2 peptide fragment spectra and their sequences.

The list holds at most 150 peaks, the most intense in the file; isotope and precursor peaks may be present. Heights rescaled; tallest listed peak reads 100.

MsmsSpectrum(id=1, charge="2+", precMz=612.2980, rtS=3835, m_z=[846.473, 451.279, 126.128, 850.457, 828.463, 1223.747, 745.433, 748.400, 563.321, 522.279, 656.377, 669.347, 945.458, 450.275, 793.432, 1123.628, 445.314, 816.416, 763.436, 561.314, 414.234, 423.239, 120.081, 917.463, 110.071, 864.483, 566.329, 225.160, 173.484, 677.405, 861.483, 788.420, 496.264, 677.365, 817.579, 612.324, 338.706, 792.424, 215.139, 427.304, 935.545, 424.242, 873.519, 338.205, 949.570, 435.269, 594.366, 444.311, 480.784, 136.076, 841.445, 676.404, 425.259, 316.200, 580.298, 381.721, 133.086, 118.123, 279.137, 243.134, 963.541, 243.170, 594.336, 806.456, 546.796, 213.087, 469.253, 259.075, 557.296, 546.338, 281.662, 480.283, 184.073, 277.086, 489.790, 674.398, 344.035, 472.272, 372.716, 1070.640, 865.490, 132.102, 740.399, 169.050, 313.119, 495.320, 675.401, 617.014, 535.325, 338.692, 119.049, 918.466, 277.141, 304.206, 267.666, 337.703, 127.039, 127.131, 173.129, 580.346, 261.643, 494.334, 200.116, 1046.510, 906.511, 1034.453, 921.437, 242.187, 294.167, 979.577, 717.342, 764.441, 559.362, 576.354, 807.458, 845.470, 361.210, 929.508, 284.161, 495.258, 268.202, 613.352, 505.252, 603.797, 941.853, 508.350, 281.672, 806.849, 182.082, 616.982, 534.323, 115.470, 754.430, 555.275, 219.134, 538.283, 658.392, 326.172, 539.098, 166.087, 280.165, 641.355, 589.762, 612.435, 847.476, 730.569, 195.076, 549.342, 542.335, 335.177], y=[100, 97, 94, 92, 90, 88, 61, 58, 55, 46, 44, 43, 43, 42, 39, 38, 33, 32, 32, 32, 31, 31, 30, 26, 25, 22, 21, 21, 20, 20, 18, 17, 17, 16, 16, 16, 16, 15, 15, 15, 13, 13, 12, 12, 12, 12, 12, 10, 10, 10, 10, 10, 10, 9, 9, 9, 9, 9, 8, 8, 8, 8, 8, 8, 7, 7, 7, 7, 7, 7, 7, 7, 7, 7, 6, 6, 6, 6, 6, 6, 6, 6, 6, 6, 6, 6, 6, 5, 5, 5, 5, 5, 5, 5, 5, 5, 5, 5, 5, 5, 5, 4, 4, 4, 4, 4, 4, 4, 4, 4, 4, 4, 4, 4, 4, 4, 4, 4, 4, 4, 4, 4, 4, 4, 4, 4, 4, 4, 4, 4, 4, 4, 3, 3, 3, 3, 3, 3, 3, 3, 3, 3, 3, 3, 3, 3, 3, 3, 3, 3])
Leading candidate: RHLDFFEM(+15.99)L
Reliability: 0.90
Alternatives: -
Chemical formula: C56H82N14O15S
Calculated mass: 1222.5805 Da
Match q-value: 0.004
Protein match: Disheveled-associated activator of morphogenesis 1 (DAAM1, Q9Y4D1)
Taxon: Homo sapiens
What each peak is: 110.07 is Imm-H, 120.08 is Imm-F, 132.10 is y1, 215.14 is y2-CH4SO, 261.64 is b4++, 277.14 is b2-NH3, 279.14 is y2, 294.17 is b2, 326.17 is b5-H2O++, 335.18 is b5++, 505.25 is b4-NH3, 522.28 is b4, 580.30 is precursor-CH4SO++, 641.36 is a5, 669.35 is b5, 788.42 is a6, 816.42 is b6, 917.46 is a7, 918.47 is a7 M+1, 945.46 is b7

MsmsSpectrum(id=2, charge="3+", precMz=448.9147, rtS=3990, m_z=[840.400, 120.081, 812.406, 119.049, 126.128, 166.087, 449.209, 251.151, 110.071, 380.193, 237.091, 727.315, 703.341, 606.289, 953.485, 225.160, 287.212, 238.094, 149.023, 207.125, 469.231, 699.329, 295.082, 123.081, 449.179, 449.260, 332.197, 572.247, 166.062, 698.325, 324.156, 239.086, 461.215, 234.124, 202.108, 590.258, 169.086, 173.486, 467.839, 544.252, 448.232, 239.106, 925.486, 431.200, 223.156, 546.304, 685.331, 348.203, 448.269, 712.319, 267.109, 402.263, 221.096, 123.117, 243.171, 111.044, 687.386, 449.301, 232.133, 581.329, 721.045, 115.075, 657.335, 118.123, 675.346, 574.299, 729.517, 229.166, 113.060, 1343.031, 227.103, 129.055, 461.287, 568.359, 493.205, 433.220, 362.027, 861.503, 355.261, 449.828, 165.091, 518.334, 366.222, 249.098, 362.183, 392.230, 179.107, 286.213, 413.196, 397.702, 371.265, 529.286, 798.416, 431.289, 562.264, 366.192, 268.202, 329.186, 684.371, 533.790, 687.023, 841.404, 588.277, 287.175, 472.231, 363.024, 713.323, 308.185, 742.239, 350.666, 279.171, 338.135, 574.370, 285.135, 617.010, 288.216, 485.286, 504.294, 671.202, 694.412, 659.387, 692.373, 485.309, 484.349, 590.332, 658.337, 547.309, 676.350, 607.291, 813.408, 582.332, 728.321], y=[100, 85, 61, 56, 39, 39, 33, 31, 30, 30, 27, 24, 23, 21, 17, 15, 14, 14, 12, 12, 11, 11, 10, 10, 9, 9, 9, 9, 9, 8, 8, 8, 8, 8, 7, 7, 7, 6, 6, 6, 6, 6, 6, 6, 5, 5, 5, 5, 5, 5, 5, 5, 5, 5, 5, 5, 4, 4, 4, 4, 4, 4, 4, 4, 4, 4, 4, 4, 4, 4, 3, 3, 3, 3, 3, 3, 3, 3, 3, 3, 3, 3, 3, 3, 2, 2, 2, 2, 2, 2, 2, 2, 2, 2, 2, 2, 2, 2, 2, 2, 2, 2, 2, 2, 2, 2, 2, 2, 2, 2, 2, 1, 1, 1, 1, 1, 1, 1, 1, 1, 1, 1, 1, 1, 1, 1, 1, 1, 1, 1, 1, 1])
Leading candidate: IHEPEPHILLF
Reliability: 0.99
Alternatives: -
Chemical formula: C65H97N15O16
Calculated mass: 1343.7238 Da
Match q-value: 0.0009
What each peak is: 110.07 is Imm-H, 120.08 is Imm-F, 166.09 is y1, 223.16 is a2, 251.15 is b2, 279.17 is y2, 324.16 is internal-PEP, 348.20 is internal-PHI, 362.18 is b3-H2O, 380.19 is b3, 461.22 is internal-PEPH, 461.29 is internal-PHIL, 493.21 is internal-HEPE, 533.79 is b9++, 574.30 is internal-PEPHI, 574.37 is internal-PHILL, 581.33 is b10-H2O++, 588.28 is b5-H2O, 590.33 is b10++, 606.29 is b5, 607.29 is b5 M+1, 675.35 is a6, 676.35 is a6 M+1, 685.33 is b6-H2O, 687.39 is internal-PEPHIL, 703.34 is b6, 812.41 is a7, 813.41 is a7 M+1, 840.40 is b7, 841.40 is b7 M+1, 925.49 is a8, 953.49 is b8

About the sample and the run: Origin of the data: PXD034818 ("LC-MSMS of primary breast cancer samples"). Material from Homo sapiens was analysed. The spectra come from peptides that were not subjected to protease digestion. Analysis was carried out on Orbitrap Fusion.